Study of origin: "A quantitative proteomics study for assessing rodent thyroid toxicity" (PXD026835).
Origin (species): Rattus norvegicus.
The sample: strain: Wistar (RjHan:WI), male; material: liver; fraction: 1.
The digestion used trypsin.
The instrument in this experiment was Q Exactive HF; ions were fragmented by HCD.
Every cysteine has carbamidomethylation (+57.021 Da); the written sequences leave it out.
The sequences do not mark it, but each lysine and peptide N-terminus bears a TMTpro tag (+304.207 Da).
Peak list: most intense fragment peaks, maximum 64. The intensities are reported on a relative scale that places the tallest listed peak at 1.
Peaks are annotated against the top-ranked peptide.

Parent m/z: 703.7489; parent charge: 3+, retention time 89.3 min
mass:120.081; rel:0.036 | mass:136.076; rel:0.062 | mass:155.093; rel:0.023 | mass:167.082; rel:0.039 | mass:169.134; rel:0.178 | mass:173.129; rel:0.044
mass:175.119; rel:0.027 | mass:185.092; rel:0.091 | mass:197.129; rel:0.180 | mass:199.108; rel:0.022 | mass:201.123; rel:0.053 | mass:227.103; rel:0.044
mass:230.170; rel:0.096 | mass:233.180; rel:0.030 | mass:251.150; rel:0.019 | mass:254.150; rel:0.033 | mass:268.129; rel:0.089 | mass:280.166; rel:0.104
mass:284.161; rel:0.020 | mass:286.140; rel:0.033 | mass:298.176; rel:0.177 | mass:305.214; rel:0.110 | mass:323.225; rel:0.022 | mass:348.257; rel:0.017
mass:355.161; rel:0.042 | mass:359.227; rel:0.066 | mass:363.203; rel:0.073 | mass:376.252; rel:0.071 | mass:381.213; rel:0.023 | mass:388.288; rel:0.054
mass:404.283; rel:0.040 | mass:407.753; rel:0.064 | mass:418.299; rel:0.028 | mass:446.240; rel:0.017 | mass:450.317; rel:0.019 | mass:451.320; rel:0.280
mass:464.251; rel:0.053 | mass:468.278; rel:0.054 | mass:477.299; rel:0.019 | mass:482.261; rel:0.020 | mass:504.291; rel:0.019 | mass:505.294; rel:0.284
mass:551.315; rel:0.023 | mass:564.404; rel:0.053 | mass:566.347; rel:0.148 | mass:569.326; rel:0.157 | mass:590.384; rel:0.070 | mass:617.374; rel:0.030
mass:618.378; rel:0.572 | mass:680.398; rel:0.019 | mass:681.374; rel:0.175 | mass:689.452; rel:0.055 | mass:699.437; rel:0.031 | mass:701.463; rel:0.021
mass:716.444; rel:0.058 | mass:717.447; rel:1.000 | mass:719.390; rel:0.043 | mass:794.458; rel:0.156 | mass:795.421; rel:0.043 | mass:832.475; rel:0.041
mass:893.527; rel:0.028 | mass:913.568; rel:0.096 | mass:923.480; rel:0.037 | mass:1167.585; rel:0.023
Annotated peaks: 451.320 is y1 +K, 566.347 is y2 +D, 681.374 is y3 +D, 794.458 is y4 +L, 893.527 is y5 +V, 376.252 is b1 +A, 505.294 is b2 +E, 618.378 is b3 +I, 717.447 is b4 +V, 913.568 is b6 +PV, 699.437 is b4-H2O, 348.257 is a1, 477.299 is a2, 590.384 is a3, 689.452 is a4, 169.134 is VP-CO internal, 173.129 is VT-CO internal, 197.129 is VP internal, 201.123 is VT internal, 280.166 is PVT-H2O internal, 298.176 is PVT internal, 305.214 is intact tag
First choice: AEIVPVTTTVLDDK
How sure: 0.99
Modified residues: only the fixed ones; Elemental formula: C82[13C]14H163N17[15N]4O30; Bond coverage: 10 of 13; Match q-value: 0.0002; Residues whose order the peaks leave open: P5-V6